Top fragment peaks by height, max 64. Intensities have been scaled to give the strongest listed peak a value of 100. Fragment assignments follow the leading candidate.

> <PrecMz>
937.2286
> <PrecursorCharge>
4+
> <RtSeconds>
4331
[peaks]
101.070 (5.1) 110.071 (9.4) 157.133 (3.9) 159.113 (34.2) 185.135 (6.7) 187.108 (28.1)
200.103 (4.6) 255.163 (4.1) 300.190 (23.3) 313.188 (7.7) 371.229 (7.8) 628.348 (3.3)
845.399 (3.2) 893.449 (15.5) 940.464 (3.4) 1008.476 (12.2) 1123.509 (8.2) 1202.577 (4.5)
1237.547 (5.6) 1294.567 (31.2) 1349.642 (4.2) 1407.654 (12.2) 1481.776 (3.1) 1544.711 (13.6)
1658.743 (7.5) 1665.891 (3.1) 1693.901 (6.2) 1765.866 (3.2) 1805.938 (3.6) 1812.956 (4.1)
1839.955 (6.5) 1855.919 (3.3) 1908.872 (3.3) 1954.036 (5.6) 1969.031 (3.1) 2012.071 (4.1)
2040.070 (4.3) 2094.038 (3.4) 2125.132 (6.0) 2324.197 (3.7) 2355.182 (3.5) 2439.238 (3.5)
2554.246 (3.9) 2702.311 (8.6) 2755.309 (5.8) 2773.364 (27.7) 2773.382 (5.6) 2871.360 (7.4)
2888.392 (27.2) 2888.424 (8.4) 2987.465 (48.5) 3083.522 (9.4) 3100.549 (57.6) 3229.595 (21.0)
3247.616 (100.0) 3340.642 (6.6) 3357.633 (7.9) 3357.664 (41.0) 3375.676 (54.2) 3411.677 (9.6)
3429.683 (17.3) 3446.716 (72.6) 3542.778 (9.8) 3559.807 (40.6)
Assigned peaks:
m/z 893.45: y(8)
m/z 1008.48: y(9) +D
m/z 1123.51: y(10) +N(+0.98)
m/z 1237.55: y(11) +N
m/z 1294.57: y(12) +G
m/z 1407.65: y(13) +L
m/z 1544.71: y(14) +H
m/z 1658.74: y(15) +N
m/z 2702.31: y(25)
m/z 2773.36: y(26) +A
m/z 2888.39: y(27) +D
m/z 2987.47: y(28) +V
m/z 3100.55: y(29) +L
m/z 3247.62: y(30) +F
m/z 3375.68: y(31) +Q
m/z 3446.72: y(32) +A
m/z 3559.81: y(33) +L
m/z 187.11: b(2) +SV
m/z 300.19: b(3) +L
m/z 371.23: b(4) +A
m/z 2871.36: y(27)-NH3
m/z 3083.52: y(29)-NH3
m/z 3229.60: y(30)-H2O
m/z 3357.66: y(31)-H2O
m/z 3429.68: y(32)-NH3
m/z 3542.78: y(33)-NH3
m/z 628.35: b(6)-H2O
m/z 159.11: a(2)
m/z 200.10: AQ internal
m/z 313.19: LAQ internal
m/z 101.07: Imm-Q
m/z 110.07: Imm-H
Putative IDs:
1. SVLAQFLVDAGIRPVSIASYNHLGNN(+0.98)DGYNLSSPR, 0.95
PTMs: deamidation on N26 | Precursor error: -0.2 ppm | Bonds covered: 17 of 34 | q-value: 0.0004 | Observed mass: 3744.885 Da | Residues whose order the peaks leave open: S1-V2, G11-Y20, G28-R35

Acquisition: Proteolysis was carried out with trypsin.